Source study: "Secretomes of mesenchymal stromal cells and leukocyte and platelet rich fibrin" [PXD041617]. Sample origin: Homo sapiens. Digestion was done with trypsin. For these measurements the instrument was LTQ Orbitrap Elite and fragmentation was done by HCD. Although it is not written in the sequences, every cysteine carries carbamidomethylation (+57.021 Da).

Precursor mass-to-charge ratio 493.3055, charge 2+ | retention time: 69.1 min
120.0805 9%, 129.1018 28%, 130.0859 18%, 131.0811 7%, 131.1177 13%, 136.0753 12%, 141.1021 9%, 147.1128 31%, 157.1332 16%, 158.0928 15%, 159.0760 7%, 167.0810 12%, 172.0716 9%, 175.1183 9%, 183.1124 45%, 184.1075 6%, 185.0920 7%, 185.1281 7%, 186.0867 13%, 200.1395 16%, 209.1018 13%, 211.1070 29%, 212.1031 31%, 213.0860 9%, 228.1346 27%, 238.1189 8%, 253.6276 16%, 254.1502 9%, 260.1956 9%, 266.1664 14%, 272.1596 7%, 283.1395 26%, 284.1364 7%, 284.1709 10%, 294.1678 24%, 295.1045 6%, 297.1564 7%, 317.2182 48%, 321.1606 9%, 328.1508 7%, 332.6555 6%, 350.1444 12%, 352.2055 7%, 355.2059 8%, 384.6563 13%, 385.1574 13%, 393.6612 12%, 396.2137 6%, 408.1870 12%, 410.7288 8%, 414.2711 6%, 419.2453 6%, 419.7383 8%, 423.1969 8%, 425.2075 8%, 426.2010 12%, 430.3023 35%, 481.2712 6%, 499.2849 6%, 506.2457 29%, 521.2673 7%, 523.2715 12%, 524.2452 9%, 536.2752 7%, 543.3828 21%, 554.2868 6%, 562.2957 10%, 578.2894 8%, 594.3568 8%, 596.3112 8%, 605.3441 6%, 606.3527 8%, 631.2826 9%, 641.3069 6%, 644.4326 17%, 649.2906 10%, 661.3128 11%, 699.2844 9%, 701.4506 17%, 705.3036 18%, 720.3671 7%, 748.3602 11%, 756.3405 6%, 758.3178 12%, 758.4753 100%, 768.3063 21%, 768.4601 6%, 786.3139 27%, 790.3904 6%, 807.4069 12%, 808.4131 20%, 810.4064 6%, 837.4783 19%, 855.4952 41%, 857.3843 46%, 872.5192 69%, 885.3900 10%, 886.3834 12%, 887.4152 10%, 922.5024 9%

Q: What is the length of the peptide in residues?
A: It has 10 residues.

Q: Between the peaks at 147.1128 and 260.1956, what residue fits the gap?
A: Measured gap 113.0828 versus residue mass 113.0841: a match to leucine or isoleucine (L/I).

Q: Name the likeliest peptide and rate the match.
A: LNGGTLLGLK
How sure: confident, 99%

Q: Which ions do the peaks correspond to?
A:
147.1128 y1 +K
260.1956 y2 +L
317.2182 y3 +G
430.3023 y4 +L
543.3828 y5 +L
644.4326 y6 +T
701.4506 y7 +G
758.4753 y8 +G
872.5192 y9 +N
228.1346 b2 +LN
129.1018 y1-H2O
130.0859 y1-NH3
855.4952 y9-NH3
211.1070 b2-NH3
426.2010 b5-NH3
200.1395 a2
254.1502 int GTL-H2O
272.1596 int GTL

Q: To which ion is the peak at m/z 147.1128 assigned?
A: The annotation at m/z 147.1128 is y1, which stands for the last residue (K), charge 1+.

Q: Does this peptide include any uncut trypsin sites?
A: No missed cleavages.